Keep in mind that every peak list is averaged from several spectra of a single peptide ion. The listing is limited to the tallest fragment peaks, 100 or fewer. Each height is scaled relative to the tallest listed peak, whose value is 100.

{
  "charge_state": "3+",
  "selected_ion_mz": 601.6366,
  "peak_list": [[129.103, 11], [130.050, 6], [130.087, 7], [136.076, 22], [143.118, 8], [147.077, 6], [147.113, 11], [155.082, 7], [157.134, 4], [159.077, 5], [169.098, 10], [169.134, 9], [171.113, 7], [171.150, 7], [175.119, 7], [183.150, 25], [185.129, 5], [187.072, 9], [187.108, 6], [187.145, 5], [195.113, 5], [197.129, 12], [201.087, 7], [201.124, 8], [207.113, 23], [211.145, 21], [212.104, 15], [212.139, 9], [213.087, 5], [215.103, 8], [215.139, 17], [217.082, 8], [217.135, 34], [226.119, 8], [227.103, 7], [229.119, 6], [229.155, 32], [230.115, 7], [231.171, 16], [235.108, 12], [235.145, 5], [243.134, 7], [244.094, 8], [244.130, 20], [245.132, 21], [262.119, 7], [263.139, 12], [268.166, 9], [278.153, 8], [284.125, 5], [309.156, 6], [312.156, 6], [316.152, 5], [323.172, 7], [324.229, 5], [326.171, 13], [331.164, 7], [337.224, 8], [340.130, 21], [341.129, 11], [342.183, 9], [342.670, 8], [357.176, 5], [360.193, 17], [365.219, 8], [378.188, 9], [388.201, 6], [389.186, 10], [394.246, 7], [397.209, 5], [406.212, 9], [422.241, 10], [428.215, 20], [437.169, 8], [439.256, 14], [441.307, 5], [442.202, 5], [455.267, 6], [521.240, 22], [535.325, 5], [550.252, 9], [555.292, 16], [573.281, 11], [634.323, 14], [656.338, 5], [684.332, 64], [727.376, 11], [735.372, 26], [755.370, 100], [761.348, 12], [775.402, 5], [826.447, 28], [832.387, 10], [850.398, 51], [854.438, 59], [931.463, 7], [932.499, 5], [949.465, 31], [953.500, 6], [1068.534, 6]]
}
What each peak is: 147.113 (y1) | 278.153 (y2) | 406.212 (y3) | 521.240 (y4) | 634.323 (y5) | 735.372 (y6) | 850.398 (y7) | 949.465 (y8) | 442.202 (b4) | 555.292 (b5) | 684.332 (b6) | 342.670 (b6^2) | 755.370 (b7) | 378.188 (b7^2) | 854.438 (b8) | 953.500 (b9) | 1068.534 (b10) | 129.103 (y1-H2O) | 130.087 (y1-NH3) | 388.201 (y3-H2O) | 389.186 (y3-NH3) | 309.156 (y5-NH3^2) | 832.387 (y7-H2O) | 931.463 (y8-H2O) | 656.338 (a6) | 727.376 (a7) | 826.447 (a8) | 316.152 (int VDT) | 357.176 (int LDQ)
Proposed peptide: E(pyro)RSSLEAVVDTLDQMK (high)
Modified residues: cyclisation to pyroglutamate on E1
Calculated monoisotopic mass: 1801.8880 Da
Bonds covered: 12 of 15
Protein: Peptide chain release factor RF2 (prfB, P07012)
Protein positions: 59-74

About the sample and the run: Sample source (organism): Escherichia coli. The peptide ions were fragmented by HCD.